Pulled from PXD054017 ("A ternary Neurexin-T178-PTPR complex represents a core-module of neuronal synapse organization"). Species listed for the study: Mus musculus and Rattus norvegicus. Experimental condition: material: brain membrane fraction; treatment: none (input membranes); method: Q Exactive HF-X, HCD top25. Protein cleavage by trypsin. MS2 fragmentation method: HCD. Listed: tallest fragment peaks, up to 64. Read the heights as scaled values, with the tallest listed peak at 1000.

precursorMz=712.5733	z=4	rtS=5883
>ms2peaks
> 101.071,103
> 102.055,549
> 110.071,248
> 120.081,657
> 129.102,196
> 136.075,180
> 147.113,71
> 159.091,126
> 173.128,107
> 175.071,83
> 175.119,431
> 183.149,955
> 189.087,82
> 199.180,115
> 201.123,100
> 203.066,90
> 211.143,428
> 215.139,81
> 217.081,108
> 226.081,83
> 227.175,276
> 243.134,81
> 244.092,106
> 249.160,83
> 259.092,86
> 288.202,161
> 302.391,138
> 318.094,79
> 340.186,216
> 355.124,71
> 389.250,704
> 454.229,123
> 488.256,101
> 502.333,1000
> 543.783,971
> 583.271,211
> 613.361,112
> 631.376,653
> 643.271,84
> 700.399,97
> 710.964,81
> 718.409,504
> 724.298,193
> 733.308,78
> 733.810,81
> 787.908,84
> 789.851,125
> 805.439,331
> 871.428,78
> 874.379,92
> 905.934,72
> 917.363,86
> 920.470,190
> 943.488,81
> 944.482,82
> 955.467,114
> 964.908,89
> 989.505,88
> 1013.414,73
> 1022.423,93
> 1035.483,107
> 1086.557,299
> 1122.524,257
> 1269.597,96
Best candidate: PIENEEEDDEKHIFSDDSSELTIR
ID confidence: 0.99
Alternatives: none close
Formula: C119H183N31O50
Precursor error: -3.1 ppm
Explained intensity: 70%
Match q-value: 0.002
Measured neutral mass: 2846.264 Da
Stretches of unproven order: P1-I2, E6-H12, S15-D16
Ions assigned: imm(E) = 102.055; imm(H) = 110.071; imm(F) = 120.081; internal SS = 175.071; y1 = 175.119; a2 = 183.149; internal SE-CO = 189.087; internal SD = 203.066; b2 = 211.143; internal LT = 215.139; internal SE = 217.081; internal EN-H2O = 226.081; internal IE = 243.134; internal EN = 244.092; internal EE = 259.092; y2 = 288.202; internal SDD = 318.094; b3 = 340.186; y3 = 389.250; b4 = 454.229; y4 = 502.333; b5 = 583.271; y5-H2O = 613.361; y5 = 631.376; b16^3+ = 643.271; y6-H2O = 700.399; y6 = 718.409; b12-H2O^2+ = 724.298; b12^2+ = 733.308; b12^2+ 13C = 733.810; b13^2+ = 789.851; y7 = 805.439; y8 = 920.470; b17-NH3^2+ = 1013.414; y10 = 1122.524; y11 = 1269.597